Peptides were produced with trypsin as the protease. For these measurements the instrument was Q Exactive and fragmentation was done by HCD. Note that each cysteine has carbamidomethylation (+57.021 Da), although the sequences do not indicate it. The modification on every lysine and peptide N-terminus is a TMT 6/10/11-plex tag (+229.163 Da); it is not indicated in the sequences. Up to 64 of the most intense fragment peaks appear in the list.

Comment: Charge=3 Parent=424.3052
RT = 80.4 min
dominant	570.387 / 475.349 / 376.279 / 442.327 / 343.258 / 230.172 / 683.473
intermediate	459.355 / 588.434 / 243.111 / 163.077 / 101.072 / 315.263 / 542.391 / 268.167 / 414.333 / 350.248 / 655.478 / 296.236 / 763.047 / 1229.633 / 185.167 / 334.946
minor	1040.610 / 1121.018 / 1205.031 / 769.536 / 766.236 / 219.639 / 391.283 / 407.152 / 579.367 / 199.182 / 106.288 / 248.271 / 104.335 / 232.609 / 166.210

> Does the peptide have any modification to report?
None to report.

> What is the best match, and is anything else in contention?
LVQLLVK
Confidence: 0.99

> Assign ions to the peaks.
570.39  b3
475.35  y2
376.28  y1
442.33  b2
343.26  b1
230.17  tag ion
683.47  b4
588.43  y3
101.07  imm Q
315.26  a1
542.39  a3
414.33  a2
655.48  a4

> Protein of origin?
Junction plakoglobin (Jup, Q02257, Mus musculus), residues 527 to 533.